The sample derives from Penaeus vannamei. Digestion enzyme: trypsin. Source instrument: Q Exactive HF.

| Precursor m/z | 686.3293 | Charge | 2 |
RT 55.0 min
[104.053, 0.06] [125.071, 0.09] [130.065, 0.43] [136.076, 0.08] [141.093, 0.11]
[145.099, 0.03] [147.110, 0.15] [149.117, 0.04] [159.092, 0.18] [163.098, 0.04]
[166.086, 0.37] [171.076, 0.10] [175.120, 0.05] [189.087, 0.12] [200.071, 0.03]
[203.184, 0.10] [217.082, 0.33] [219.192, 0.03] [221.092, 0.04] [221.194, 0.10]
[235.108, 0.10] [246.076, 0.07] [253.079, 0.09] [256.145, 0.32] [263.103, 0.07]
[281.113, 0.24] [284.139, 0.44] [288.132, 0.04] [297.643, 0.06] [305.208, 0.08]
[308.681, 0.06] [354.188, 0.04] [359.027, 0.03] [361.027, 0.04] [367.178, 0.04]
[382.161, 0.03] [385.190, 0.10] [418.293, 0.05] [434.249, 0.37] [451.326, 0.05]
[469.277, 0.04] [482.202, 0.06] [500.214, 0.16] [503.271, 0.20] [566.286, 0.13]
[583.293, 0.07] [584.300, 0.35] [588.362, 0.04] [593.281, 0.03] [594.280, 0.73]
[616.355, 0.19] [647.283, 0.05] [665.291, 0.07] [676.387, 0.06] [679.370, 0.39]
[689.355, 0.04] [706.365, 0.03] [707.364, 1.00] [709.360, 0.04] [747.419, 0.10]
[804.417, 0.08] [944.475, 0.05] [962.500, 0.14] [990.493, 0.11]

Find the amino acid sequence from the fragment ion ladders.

The precursor m/z of 686.3293 at charge 2+ translates to a neutral mass of 1370.644 Da.

Start at 19.018 (water plus a proton) and follow the y series from the C-terminus:
y1 166.086: +147.068 = F
y2 281.113: +115.027 = D
y3 382.161: +101.048 = T
y5 665.291: +283.130 = a gap, perhaps P + W
Beyond the last y ion, up to the whole peptide (MH+): 706.36 = a stretch that the mass alone does not identify

Series: b; read from: N-terminus; start: a proton (1.007):
b1 434.249: +433.242 = E with the terminal +304.21
b2 594.280: +160.031 = C(+57.02)
b3 707.364: +113.084 = L/I
b4 804.417: +97.053 = P
b5 990.493: +186.076 = W
Remainder from the last b ion to MH+ minus water: 363.15 = a stretch that the mass alone does not identify

The peptide matched here is [iTRAQ8plex]-EC[Carbamidomethyl]LPWTDF; its mass is calculated as 1370.648 Da. The mass differences alone cannot distinguish L from I.

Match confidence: 0.99
Matched peaks:
159.092	W immonium
166.086	y1
189.087	internal-TD-CO
217.082	internal-TD
263.103	y2-H2O
281.113	y2
284.139	internal-PW
288.132	internal-WT
305.208	tag ion
382.161	y3
434.249	b1
500.214	internal-PWTD
566.286	a2
594.280	b2
647.283	y5-H2O
665.291	y5
679.370	a3
689.355	b3-H2O
707.364	b3
804.417	b4
962.500	a5
990.493	b5